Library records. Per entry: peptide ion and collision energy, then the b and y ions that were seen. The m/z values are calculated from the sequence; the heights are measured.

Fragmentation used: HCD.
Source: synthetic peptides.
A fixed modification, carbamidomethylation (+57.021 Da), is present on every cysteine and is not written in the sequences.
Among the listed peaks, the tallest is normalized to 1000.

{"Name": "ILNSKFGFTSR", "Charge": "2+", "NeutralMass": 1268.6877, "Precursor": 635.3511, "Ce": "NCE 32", "mass_to_charge": [175.119, 227.175, 262.151, 341.218, 363.199, 421.730, 428.250, 465.246, 510.267, 522.267, 556.345, 567.289, 578.809, 703.414, 714.357, 842.452, 929.484, 1043.527, 1156.611], "rel": [90, 330, 30, 130, 80, 110, 50, 110, 70, 500, 20, 520, 480, 40, 1000, 310, 440, 740, 60], "ion": ["y1", "b2", "y2", "b3", "y3", "y7²⁺", "b4", "y8²⁺", "y4", "y9²⁺", "b5", "y5", "y10²⁺", "b6", "y6", "y7", "y8", "y9", "y10"]}

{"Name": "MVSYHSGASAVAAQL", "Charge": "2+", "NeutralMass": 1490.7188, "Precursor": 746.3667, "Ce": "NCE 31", "mass_to_charge": [132.102, 231.116, 260.160, 318.148, 331.198, 402.235, 460.700, 496.219, 501.303, 545.753, 581.271, 616.790, 618.270, 680.819, 705.302, 762.324, 833.361, 920.393, 991.430, 1090.499, 1161.536, 1232.573, 1261.617, 1360.631], "rel": [80, 160, 670, 30, 190, 80, 60, 500, 30, 410, 290, 40, 180, 40, 170, 80, 300, 240, 1000, 900, 730, 590, 50, 60], "ion": ["y1", "b2", "y2", "b3", "y3", "y4", "b9²⁺", "b10²⁺", "y5", "b11²⁺", "b12²⁺", "b13²⁺", "b5", "b14²⁺", "b6", "b7", "b8", "b9", "b10", "b11", "b12", "b13", "y13", "b14"]}

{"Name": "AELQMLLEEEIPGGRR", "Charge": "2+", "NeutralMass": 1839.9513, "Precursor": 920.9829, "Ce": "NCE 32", "mass_to_charge": [175.119, 201.087, 314.171, 442.230, 457.246, 542.316, 573.270, 578.309, 634.852, 655.400, 686.354, 700.372, 764.401, 784.442, 799.438, 820.943, 913.485, 928.481, 1042.528, 1057.523, 1155.612, 1186.566, 1268.696, 1399.736, 1666.847], "rel": [640, 440, 290, 290, 130, 580, 310, 120, 130, 360, 350, 170, 210, 210, 210, 1000, 410, 110, 250, 60, 280, 200, 150, 160, 80], "ion": ["y1", "b2", "b3", "b4", "y8²⁺", "y5", "b5", "y10²⁺", "y11²⁺", "y6", "b6", "y12²⁺", "y13²⁺", "y7", "b7", "y14²⁺", "y8", "b8", "y9", "b9", "y10", "b10", "y11", "y12", "b15"]}

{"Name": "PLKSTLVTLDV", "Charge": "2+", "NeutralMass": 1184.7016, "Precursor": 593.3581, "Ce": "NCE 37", "mass_to_charge": [118.086, 211.144, 233.113, 320.705, 339.239, 346.197, 370.239, 420.763, 426.271, 447.245, 477.305, 527.319, 534.819, 640.403, 739.471, 840.519, 953.603, 975.572, 1068.630], "rel": [330, 280, 1000, 50, 310, 60, 50, 110, 110, 30, 30, 120, 40, 430, 390, 300, 40, 20, 40], "ion": ["y1", "b2", "y2", "b6²⁺", "b3", "y3", "b7²⁺", "b8²⁺", "b4", "y4", "b9²⁺", "b5", "b10²⁺", "b6", "b7", "b8", "b9", "y9", "b10"]}

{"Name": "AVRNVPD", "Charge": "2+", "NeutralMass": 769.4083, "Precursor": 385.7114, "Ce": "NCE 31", "mass_to_charge": [171.113, 231.098, 327.214, 441.257, 540.325, 600.310, 699.378], "rel": [30, 1000, 220, 800, 550, 110, 30], "ion": ["b2", "y2", "b3", "b4", "b5", "y5", "y6"]}

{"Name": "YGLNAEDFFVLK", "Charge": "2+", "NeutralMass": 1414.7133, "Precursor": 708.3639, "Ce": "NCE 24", "mass_to_charge": [147.113, 221.092, 260.197, 334.176, 359.265, 448.219, 506.334, 519.256, 541.779, 598.322, 626.832, 648.299, 653.402, 763.326, 768.429, 897.472, 968.509, 1057.463, 1082.552, 1156.531, 1195.636, 1252.657, 1269.615], "rel": [240, 440, 360, 360, 160, 320, 160, 240, 80, 320, 40, 80, 200, 80, 440, 960, 760, 40, 1000, 80, 80, 240, 40], "ion": ["y1", "b2", "y2", "b3", "y3", "b4", "y4", "b5", "y9²⁺", "y10²⁺", "y11²⁺", "b6", "y5", "b7", "y6", "y7", "y8", "b9", "y9", "b10", "y10", "y11", "b11"]}

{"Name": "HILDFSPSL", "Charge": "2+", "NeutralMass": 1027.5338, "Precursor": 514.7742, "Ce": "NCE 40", "mass_to_charge": [110.071, 132.102, 219.134, 251.150, 316.187, 364.234, 403.219, 479.261, 626.330, 713.362, 897.446], "rel": [700, 220, 290, 1000, 480, 200, 20, 620, 270, 260, 10], "ion": ["H immonium", "y1", "y2", "b2", "y3", "b3", "y4", "b4", "b5", "b6", "b8"]}

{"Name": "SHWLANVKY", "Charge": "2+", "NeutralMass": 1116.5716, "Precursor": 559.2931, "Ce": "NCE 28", "mass_to_charge": [182.081, 225.098, 310.176, 355.174, 409.245, 411.178, 468.756, 515.777, 523.287, 524.262, 594.325, 595.299, 707.409, 709.342, 808.410, 893.488, 936.505], "rel": [80, 1000, 260, 10, 30, 360, 20, 130, 50, 140, 120, 160, 190, 350, 570, 690, 50], "ion": ["y1", "b2", "y2", "b6²⁺", "y3", "b3", "b8²⁺", "y8²⁺", "y4", "b4", "y5", "b5", "y6", "b6", "b7", "y7", "b8"]}

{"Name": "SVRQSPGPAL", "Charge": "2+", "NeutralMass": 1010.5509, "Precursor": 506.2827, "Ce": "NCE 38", "mass_to_charge": [132.102, 187.108, 203.139, 279.653, 300.192, 328.180, 343.209, 356.690, 357.213, 405.217, 454.266, 471.267, 558.299, 655.352, 712.374, 825.458, 880.464], "rel": [50, 30, 20, 10, 120, 20, 70, 50, 20, 50, 50, 40, 200, 20, 1000, 60, 90], "ion": ["y1", "b2", "y2", "b5²⁺", "y3", "b6²⁺", "b3", "b7²⁺", "y4", "b8²⁺", "y5", "b4", "b5", "b6", "b7", "y8", "b9"]}

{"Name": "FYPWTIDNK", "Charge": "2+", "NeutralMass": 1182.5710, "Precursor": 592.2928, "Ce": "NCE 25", "mass_to_charge": [261.156, 311.139, 376.183, 437.227, 489.267, 518.759, 590.314, 776.394, 873.446], "rel": [70, 120, 10, 1000, 10, 30, 70, 40, 460], "ion": ["y2", "b2", "y3", "y7²⁺", "y4", "y8²⁺", "y5", "y6", "y7"]}

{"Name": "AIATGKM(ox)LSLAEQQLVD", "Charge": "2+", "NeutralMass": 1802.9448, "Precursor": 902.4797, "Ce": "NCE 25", "mass_to_charge": [185.128, 233.113, 256.166, 346.197, 357.213, 414.235, 474.256, 501.786, 537.305, 542.330, 601.826, 602.314, 665.855, 689.365, 729.885, 731.357, 774.901, 786.427, 802.449, 810.419, 835.961, 889.481, 915.478, 1002.565, 1073.602, 1202.645, 1330.703, 1447.746, 1458.762, 1548.794, 1571.846], "rel": [100, 60, 80, 50, 50, 20, 90, 20, 100, 20, 130, 110, 280, 50, 1000, 30, 40, 820, 170, 20, 110, 160, 20, 300, 230, 210, 120, 20, 60, 20, 10], "ion": ["b2", "y2", "b3", "y3", "b4", "b5", "y4", "b10²⁺", "b11²⁺", "b6", "b12²⁺", "y5", "b13²⁺", "b7", "b14²⁺", "y6", "y14²⁺", "b15²⁺", "b8", "y15²⁺", "b16²⁺", "b9", "y8", "b10", "b11", "b12", "b13", "y13", "b14", "y14", "b15"]}

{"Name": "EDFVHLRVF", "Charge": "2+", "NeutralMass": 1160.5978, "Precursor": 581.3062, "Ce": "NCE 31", "mass_to_charge": [166.086, 245.077, 265.155, 336.203, 385.737, 392.145, 421.256, 449.233, 459.271, 491.214, 498.767, 516.785, 534.340, 628.273, 671.399, 741.357, 770.467, 897.458, 917.536, 1032.562], "rel": [60, 350, 40, 560, 160, 350, 250, 240, 260, 30, 160, 150, 490, 90, 1000, 30, 240, 30, 90, 20], "ion": ["y1", "b2", "y2", "y5²⁺", "y6²⁺", "b3", "y3", "b7²⁺", "y7²⁺", "b4", "b8²⁺", "y8²⁺", "y4", "b5", "y5", "b6", "y6", "b7", "y7", "y8"]}

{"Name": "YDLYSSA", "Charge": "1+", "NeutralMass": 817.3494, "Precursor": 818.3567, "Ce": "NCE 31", "mass_to_charge": [177.087, 264.119, 279.098, 392.182, 427.182, 540.266, 555.245, 642.277, 729.309], "rel": [80, 80, 320, 1000, 130, 50, 130, 110, 30], "ion": ["y2", "y3", "b2", "b3", "y4", "y5", "b4", "b5", "b6"]}

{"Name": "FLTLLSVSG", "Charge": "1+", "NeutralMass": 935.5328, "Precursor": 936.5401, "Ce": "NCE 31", "mass_to_charge": [163.071, 261.160, 262.140, 349.172, 362.207, 462.256, 475.292, 575.340, 588.376, 675.408], "rel": [54, 538, 43, 32, 1000, 54, 548, 21, 172, 97], "ion": ["y2", "b2", "y3", "y4", "b3", "y5", "b4", "y6", "b5", "b6"]}